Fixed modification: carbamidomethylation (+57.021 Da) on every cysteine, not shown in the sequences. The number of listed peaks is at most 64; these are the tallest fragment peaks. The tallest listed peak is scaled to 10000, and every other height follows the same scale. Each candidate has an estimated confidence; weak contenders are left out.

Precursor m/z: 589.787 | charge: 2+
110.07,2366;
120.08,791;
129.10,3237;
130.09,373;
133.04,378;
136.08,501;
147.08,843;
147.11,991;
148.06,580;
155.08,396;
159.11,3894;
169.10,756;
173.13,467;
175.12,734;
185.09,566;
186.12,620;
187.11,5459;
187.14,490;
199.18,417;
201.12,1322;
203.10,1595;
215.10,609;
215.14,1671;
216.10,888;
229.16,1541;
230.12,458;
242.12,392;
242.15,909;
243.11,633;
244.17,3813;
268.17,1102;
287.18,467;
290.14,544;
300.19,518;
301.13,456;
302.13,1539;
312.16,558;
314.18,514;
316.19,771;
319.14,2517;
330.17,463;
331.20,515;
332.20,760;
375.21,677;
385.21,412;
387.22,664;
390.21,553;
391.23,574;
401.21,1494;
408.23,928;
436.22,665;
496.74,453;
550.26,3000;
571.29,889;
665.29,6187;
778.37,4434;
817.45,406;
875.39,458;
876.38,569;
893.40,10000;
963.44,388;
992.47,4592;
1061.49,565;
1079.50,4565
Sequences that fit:
- VSVDIDNSSSR: 99%
Molecular formula: C46H79N15O21; Share of listed intensity explained: 56%; Bond coverage: 8 of 10; Protein match: Uncharacterized protein LOC567451 (si:dkey-172m14.1, A0A8M1NYX2); Protein's organism: Danio rerio; Stretches of unproven order: none
Peak labels:
175.12	y1+
436.22	y4+
550.26	y5+
665.29	y6+
778.37	y7+
893.40	y8+
992.47	y9+
1079.50	y10+
187.11	b2+
401.21	b4+
875.39	y8-H2O+
876.38	y8-NH3+
1061.49	y10-H2O+
169.10	b2-H2O+
268.17	b3-H2O+
159.11	a2+
215.10	int(VD)
302.13	int(SVD)

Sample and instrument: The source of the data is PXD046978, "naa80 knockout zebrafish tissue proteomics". The material is from Danio rerio. The sample: material: gut; genotype: wild type. Cleaved with trypsin. Spectra from Orbitrap Exploris 480, fragmentation method HCD.